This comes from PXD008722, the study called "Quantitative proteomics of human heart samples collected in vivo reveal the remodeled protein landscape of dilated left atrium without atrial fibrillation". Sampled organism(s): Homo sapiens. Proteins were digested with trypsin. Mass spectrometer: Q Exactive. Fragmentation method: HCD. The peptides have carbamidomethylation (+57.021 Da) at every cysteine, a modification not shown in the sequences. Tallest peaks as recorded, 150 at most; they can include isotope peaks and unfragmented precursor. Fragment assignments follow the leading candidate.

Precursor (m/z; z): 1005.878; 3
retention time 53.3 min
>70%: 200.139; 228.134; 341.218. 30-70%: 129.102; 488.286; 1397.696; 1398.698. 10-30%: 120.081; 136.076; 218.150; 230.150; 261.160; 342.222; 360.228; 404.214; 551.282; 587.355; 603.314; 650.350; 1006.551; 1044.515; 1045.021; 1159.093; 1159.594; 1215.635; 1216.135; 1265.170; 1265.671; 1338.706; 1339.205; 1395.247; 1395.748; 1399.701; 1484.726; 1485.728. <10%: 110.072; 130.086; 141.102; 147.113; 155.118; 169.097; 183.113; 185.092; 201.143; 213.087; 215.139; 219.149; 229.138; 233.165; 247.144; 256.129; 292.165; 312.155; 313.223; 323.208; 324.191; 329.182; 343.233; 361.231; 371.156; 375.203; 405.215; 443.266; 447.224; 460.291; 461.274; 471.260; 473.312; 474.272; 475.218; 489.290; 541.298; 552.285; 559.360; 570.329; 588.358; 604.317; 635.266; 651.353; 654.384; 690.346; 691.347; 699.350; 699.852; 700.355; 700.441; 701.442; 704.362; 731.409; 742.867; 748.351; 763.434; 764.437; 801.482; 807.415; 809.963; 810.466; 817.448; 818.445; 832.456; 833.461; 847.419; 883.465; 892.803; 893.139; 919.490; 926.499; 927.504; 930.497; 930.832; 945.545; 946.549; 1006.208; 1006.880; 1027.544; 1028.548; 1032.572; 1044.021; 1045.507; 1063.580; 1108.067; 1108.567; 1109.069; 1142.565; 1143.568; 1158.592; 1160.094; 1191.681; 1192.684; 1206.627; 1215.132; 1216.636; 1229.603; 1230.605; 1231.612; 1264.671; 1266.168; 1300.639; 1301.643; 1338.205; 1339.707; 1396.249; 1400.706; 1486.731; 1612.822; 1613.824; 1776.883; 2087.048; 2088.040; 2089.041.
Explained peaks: y1 147.113, y2 218.150, y4 404.214, y5 551.282, y6 650.350, y7 763.434, y8 926.499, y9 1027.544, y10 1142.565, y11 1229.603, y12 1300.639, y13 1397.696, y13++ 699.350, y14 1484.726, y14++ 742.867, y15 1612.822, y19 2087.048, y19++ 1044.021, y20++ 1108.067, y21++ 1158.592, y22++ 1215.132, y23++ 1264.671, y24++ 1338.205, b2 228.134, b3 341.218, b4 488.286, b5 587.355, b6 700.441, b7 801.482, b14++ 809.963, y1-H2O 129.102, y1-NH3 130.086, y3-H2O 329.182, y13-H2O++ 690.346, y22-NH3++ 1206.627, b3-H2O 323.208, b3-NH3 324.191, b4-NH3 471.260, b5-NH3 570.329, a2 200.139, a3 313.223, a4 460.291, a5 559.360, internal-PA-CO 141.102, internal-PA 169.097, internal-SP 185.092, internal-PD 213.087, internal-IT 215.139, internal-FV-CO 219.149, internal-TK 230.150, internal-LF-CO 233.165, internal-FV 247.144, internal-SPA 256.129, internal-LF 261.160, internal-YK 292.165, internal-PDV 312.155, internal-ITK 343.233, internal-LFV 360.228, internal-PASD 371.156, internal-FVIT 461.274, internal-ILFV 473.312, internal-PDVY 475.218, internal-PDVYK 603.314, internal-PASDTY 635.266, imm. F 120.081, imm. Y 136.076, a2 13C 201.143, b2 13C 229.138, b3 13C 342.222, internal-LFV 13C 361.231, y4 13C 405.215, b4 13C 489.290, y5 13C 552.285, b5 13C 588.358, internal-PDVYK 13C 604.317, y6 13C 651.353, y13++ 13C 699.852, y13++ 13C2 700.355, b6 13C 701.442, y7 13C 764.437, b14++ 13C 810.466, y8 13C 927.504, y9 13C 1028.548, y19++ 13C 1044.515, y19++ 13C2 1045.021, y20++ 13C 1108.567, y20++ 13C2 1109.069, y10 13C 1143.568, y11 13C 1230.605, y11 13C2 1231.612, y12 13C 1301.643, y13 13C 1398.698, y13 13C2 1399.701, y13 13C3 1400.706, y14 13C 1485.728, y14 13C2 1486.731, y15 13C 1613.824, y19 13C 2088.040, y19 13C2 2089.041
Leading candidate: NILFVITKPDVYKSPASDTYIVFGEAK
Confidence: 99%
Modified residues: none; Formula: C142H219N31O41; Monoisotopic mass: 3014.6005 Da; Share of listed intensity explained: 74%; Protein: Nascent polypeptide-associated complex subunit alpha (NACA, Q13765); Protein positions: 101-127; Species: Homo sapiens; Order taken from the database: N1-I2, P9-Y12, G24-E25